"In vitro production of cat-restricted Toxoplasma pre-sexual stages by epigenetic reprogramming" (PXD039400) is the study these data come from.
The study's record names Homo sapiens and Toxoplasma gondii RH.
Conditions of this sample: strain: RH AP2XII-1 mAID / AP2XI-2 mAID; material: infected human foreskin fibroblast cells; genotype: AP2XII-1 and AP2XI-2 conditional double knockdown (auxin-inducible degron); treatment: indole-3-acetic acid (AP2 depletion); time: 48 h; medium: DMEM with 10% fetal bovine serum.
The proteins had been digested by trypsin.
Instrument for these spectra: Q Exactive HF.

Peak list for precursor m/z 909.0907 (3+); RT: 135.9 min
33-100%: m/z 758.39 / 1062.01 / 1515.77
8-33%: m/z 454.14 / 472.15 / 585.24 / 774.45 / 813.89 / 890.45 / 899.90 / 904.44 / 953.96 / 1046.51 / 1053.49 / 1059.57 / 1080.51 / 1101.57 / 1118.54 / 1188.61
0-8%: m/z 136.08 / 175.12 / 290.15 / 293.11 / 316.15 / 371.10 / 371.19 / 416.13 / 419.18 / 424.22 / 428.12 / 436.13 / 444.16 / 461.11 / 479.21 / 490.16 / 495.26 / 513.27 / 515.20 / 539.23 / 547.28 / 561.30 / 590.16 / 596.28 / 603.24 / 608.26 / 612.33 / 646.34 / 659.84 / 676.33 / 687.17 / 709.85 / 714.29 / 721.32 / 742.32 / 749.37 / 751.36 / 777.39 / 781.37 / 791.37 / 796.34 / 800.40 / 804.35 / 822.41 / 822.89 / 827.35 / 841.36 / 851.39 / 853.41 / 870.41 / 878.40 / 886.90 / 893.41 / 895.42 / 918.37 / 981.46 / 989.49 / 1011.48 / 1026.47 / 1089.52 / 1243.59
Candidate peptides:
- C[Pyro-carbamidomethyl]GSTTITDVYEPTEEGLDKVKEDR | likely
Annotation: 136.08 imm(Y), 175.12 y1, 290.15 y2, 293.11 int YE, 316.15 int TDV, 371.10 b4-H2O, 419.18 y3, 472.15 b5-H2O, 479.21 int TDVY, 490.16 b5, 547.28 y4, 585.24 b6-H2O, 603.24 b6, 646.34 y5, 709.85 y12^2, 749.37 y13-H2O^2, 758.39 y13^2, 774.45 y6, 813.89 y14-H2O^2, 822.89 y14^2, 895.42 y15-H2O^2, 904.44 y15^2, 918.37 b9, 953.96 y16^2, 1011.48 y17^2, 1053.49 y18-NH3^2, 1059.57 y9, 1062.01 y18^2, 1118.54 y19^2, 1188.61 y10, 1515.77 y13